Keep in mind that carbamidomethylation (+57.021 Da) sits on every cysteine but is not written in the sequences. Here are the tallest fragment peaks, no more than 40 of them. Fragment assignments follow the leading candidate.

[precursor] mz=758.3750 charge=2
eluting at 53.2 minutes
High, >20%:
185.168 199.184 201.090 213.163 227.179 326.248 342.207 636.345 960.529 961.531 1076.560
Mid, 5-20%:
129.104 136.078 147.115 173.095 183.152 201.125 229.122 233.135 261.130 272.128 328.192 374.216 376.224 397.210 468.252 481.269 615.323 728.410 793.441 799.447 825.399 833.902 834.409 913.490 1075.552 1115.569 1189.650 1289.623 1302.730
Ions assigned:
- y1, 147.115
- y3, 397.210
- y4, 468.252
- y5, 615.323
- y6, 728.410
- y7, 799.447
- y8, 913.490
- y9, 1115.569
- b2, 201.090
- b3, 272.128
- y1-H2O, 129.104
- a2, 173.095
- Imm-Y, 136.078
ID: AEAEW[+15.9949]NALFASYK (prob. 0.90)
Modifications: oxidation on W5 | Monoisotopic mass: 1514.7042 Da | Matched intensity: 20% | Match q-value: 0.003 | Protein: Transketolase (tkt, A0A1D2K664) | Taxon: Brochothrix thermosphacta | Order not shown by the fragments: A1-E2, S11-Y12

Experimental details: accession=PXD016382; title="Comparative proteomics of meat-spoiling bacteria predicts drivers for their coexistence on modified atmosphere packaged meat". Recorded for this sample: material: bacterial cells; medium: meat simulation medium; time: exponential growth phase. The proteins underwent trypsin digestion. The instrument in this experiment was Q Exactive HF-X; ions were fragmented by HCD.